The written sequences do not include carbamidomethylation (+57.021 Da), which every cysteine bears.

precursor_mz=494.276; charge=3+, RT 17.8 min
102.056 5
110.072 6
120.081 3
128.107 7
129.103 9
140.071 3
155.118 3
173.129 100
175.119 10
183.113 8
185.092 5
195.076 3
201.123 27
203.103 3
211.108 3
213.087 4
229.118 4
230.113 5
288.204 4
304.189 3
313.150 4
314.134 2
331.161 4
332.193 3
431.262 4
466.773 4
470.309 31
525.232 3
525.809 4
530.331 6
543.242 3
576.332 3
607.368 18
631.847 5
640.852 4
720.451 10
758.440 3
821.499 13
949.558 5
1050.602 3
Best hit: TVETTQTLHPVVR
Match confidence: near certain
Monoisotopic mass: 1479.8045 Da; Intensity explained: 81%; Backbone bonds with an ion: 9 of 12; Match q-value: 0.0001; Protein's organism: Myxococcus xanthus; Order taken from the database: T1-V2, P10-V12
Fragment assignments: 102.06 (E immonium); 110.07 (H immonium); 173.13 (a2); 175.12 (y1); 183.11 (b2-H2O); 185.09 (int TT-H2O); 201.12 (b2); 203.10 (int TT); 230.11 (int TQ); 304.19 (y5²⁺); 313.15 (int TTQ-H2O); 331.16 (int TTQ); 466.77 (y8-NH3²⁺); 470.31 (y4); 525.81 (y9²⁺); 576.33 (y10²⁺); 607.37 (y5); 631.85 (y11-H2O²⁺); 640.85 (y11²⁺); 720.45 (y6); 821.50 (y7); 949.56 (y8); 1050.60 (y9)
Likely co-fragmented peptide: EVEVVVNAK/2 at m/z 493.78, with 229.12 (b2); 332.19 (y3); 431.26 (y4); 530.33 (y5); 758.44 (y7)

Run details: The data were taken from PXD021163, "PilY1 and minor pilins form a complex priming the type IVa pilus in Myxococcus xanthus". The sample under study is from Myxococcus xanthus DK 1622. Experimental condition: strain: DK1622 derivative. Digest: trypsin. The experiment used Q Exactive as its mass spectrometer.